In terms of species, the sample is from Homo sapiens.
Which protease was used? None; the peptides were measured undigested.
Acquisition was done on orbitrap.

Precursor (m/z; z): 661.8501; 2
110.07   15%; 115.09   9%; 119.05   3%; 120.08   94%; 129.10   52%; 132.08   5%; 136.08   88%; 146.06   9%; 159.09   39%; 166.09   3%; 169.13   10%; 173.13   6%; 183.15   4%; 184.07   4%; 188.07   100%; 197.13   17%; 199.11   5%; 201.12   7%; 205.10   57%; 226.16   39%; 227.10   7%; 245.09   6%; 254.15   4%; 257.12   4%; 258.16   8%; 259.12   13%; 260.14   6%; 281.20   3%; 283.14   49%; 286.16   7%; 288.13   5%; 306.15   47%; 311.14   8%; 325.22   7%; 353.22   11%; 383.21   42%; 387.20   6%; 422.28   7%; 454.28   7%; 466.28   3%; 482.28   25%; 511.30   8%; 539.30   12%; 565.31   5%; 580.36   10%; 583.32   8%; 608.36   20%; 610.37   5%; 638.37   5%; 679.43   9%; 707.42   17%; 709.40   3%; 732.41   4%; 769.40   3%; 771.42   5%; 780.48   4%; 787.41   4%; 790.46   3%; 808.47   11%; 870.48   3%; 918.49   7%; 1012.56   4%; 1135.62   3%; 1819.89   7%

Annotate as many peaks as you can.
ion	m/z
immonium F	120.08
immonium Y	136.08
y1	205.10
a2	283.14
y2	306.15
int PVW	383.21
int PK	226.16
immonium W	159.09
int PVWV	482.28
int PKPVW	608.36
int PV	197.13
int PKPVWV	707.42
int PV-CO	169.13
int PVWVT	583.32
b2	311.14
int KPVW	511.30
int VW-CO	258.16
b7	918.49
int PKPV	422.28
int VT	201.12
int VW	286.16
int KPV	325.22
y3-H2O	387.20
int VT-CO	173.13
y2-H2O	288.13
y6	787.41
b6	732.41
y8	1012.56
y6-H2O	769.40

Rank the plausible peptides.
FYPKPVWVTW (0.99)

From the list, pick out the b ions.
b2, b6 and b7.